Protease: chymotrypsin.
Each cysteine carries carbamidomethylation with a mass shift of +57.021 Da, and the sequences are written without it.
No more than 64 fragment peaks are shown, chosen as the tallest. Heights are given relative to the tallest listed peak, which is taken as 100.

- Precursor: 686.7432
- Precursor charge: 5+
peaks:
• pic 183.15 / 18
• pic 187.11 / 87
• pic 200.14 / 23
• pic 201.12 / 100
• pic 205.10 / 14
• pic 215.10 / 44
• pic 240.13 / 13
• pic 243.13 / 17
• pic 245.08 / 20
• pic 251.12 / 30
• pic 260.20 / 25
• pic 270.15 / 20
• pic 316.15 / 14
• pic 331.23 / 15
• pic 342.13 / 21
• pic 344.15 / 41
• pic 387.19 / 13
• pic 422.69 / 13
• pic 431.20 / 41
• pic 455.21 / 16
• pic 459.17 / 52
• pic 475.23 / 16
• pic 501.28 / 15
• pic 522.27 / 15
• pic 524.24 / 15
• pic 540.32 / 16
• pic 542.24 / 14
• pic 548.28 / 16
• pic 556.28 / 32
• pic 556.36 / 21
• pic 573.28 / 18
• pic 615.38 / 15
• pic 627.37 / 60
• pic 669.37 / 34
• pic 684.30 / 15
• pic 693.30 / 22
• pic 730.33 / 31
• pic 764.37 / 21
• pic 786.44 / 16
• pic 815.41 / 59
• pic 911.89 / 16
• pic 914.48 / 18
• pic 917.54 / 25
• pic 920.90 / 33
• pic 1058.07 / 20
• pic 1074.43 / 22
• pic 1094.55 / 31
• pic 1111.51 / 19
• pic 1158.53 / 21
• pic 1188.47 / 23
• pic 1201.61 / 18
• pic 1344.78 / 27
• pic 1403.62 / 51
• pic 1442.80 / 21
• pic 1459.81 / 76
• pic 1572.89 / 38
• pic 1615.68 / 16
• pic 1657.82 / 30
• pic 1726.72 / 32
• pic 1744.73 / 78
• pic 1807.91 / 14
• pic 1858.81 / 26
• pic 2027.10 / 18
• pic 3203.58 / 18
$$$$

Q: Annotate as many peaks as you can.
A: 260.20 (y2 +KL) | 331.23 (y3 +A) | 917.54 (y8) | 615.38 (y11^2+ +LAK) | 1344.78 (y12 +D) | 1459.81 (y13 +D) | 1572.89 (y14 +I) | 2027.10 (y18) | 1657.82 (y30^2+) | 730.33 (b6) | 422.69 (b8^2+ +GG) | 1074.43 (b10 +DD) | 1188.47 (b11 +N) | 1403.62 (b13 +KS) | 1615.68 (b15 +PD) | 1744.73 (b16 +E) | 1442.80 (y13-NH3) | 693.30 (b13-H2O^2+) | 1726.72 (b16-H2O) | 920.90 (b17-NH3^2+) | 201.12 (a2) | 342.13 (internal-PDE) | 344.15 (internal-IDD) | 387.19 (internal-KEE) | 455.21 (internal-PDEL)

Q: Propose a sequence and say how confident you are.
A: DITREDGGDDNKSPDELIDDLAKKEETVAKL
How sure: 99%

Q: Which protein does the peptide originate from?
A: Nuclear anchorage protein 1 (anc-1, Q9N4M4), residues 3468 to 3498.

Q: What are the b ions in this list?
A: b6, b8, b10, b11, b13, b15 and b16.